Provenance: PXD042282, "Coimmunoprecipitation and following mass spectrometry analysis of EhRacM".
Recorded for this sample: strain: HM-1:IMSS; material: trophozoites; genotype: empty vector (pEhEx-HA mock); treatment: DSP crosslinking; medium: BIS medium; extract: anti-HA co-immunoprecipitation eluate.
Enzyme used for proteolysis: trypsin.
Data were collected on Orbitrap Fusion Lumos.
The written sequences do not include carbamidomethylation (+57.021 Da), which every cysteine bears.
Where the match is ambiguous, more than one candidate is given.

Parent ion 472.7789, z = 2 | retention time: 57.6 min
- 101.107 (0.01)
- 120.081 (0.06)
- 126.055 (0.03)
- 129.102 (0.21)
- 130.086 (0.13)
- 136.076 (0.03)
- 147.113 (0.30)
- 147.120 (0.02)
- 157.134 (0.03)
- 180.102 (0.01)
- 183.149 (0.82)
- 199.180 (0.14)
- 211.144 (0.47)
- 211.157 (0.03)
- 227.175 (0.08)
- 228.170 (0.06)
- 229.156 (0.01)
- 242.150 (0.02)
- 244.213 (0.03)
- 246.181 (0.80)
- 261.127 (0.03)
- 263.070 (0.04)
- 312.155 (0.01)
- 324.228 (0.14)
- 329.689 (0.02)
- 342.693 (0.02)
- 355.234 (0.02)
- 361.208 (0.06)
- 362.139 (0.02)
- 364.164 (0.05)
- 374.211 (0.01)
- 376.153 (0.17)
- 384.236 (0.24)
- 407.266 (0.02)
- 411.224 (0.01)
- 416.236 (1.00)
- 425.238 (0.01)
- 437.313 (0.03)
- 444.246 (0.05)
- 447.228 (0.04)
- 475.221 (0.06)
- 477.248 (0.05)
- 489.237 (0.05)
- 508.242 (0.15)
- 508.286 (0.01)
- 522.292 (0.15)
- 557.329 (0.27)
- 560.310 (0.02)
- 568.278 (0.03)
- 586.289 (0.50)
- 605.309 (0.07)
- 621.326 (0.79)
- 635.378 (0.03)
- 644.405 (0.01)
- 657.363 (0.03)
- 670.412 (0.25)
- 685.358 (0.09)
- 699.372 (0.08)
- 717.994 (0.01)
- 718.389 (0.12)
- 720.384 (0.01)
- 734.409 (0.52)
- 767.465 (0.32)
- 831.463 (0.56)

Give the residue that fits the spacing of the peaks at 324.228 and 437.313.
The step is 113.085; leucine or isoleucine (L/I) has residue mass 113.084 and matches it.

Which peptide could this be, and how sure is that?
- IPILM(ox)DVK (secure, 99%)

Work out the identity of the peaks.
y1 = 147.11 | y2 = 246.18 | y3 = 361.21 | y4 = 508.24 | y5 = 621.33 | y6 = 734.41 | y7 = 831.46 | y7²⁺ = 416.24 | b2 = 211.14 | b3 = 324.23 | b4 = 437.31 | b6 = 699.37 | y1-H2O = 129.10 | y1-NH3 = 130.09 | y2-H2O = 228.17 | y2-NH3 = 229.16 | y4-CH4SO = 444.25 | y5-CH4SO = 557.33 | y6-CH4SO = 670.41 | y7-CH4SO = 767.47 | y7-CH4SO²⁺ = 384.24 | b6-CH4SO = 635.38 | a2 = 183.15 | internal-LM(ox) = 261.13 | internal-M(ox)D = 263.07 | internal-M(ox)DV = 362.14 | internal-ILM(ox) = 374.21 | internal-LM(ox)D = 376.15 | internal-LM(ox)DV = 475.22 | internal-ILM(ox)D = 489.24 | internal-PILM(ox)D = 586.29 | internal-PILM(ox)DV = 685.36 | immonium K = 101.11
Apparently also in the isolation window: ILIQLCGK (2+, m/z 472.78): b2 = 227.18 | y3 = 364.16 | y4 = 477.25 | y5 = 605.31 | y6 = 718.39